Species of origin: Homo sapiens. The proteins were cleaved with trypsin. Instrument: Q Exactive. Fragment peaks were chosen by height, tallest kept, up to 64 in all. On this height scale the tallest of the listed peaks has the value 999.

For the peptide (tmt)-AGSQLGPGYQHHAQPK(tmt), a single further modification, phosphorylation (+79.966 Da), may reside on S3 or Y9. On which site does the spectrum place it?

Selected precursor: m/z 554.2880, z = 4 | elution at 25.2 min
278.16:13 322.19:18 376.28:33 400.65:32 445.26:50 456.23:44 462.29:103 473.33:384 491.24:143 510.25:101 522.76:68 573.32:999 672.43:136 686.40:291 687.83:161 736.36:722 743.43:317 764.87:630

The location is Y9: (tmt)-AGSQLGPGY(ph)QHHAQPK(tmt). The evidence from b4 at 573.32, y10^2 at 736.36 and y11^2 at 764.87 fits Y9 and not S3.

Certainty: 99%
Marked peaks:
- b4, 573.32
- y10^2, 736.36
- y11^2, 764.87
- y2, 473.33
- b6, 743.43
- b5, 686.40
- y9^2, 687.83
- y10^3, 491.24
- y4, 672.43
- y11^3, 510.25
- b3, 445.26
- y1, 376.28